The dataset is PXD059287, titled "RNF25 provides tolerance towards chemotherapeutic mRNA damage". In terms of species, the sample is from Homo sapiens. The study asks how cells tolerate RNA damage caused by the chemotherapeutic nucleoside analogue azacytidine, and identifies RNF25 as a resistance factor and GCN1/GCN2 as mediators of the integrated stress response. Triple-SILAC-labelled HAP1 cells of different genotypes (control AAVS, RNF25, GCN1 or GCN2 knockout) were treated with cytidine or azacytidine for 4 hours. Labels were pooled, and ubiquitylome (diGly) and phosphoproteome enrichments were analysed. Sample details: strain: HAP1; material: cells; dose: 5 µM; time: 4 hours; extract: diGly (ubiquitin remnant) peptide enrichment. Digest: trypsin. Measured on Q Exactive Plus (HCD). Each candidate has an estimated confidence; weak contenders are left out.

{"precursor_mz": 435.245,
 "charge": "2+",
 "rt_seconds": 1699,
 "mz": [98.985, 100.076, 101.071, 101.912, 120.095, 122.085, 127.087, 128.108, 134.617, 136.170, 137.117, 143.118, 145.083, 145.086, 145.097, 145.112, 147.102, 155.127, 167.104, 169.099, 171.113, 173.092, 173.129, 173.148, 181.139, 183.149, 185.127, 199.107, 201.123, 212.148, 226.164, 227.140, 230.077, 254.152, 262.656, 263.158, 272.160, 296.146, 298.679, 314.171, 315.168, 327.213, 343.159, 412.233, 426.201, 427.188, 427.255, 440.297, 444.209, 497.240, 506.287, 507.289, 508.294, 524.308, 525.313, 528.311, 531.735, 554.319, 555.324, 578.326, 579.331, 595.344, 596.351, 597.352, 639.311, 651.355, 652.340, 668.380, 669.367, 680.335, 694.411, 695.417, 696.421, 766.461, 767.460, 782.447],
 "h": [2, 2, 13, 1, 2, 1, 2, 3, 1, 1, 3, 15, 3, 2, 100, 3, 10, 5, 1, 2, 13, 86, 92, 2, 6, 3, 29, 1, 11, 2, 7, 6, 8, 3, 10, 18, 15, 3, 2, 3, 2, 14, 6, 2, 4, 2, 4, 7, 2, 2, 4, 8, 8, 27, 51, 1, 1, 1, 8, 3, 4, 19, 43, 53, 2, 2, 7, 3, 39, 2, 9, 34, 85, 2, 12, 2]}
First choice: SLNDITAK[+8.0142]
Posterior probability: 98%
Modified residues: a heavy SILAC label on K8
Explained intensity: 21%
Cleavages seen: 7 of 7
From protein: ATP synthase peripheral stalk subunit OSCP, mitochondrial (ATP5PO, P48047)
Residues: 91-98
Neutral mass: 868.475 Da
Residues whose order the peaks leave open: none
Annotation: 155.13 [y1], 226.16 [y2], 327.21 [y3], 440.30 [y4], 555.32 [y5], 669.37 [y6], 782.45 [y7], 201.12 [b2], 315.17 [b3], 137.12 [y1-H2O], 651.36 [y6-H2O], 652.34 [y6-NH3], 173.13 [a2], 343.16 [internal LND], 444.21 [internal NDIT]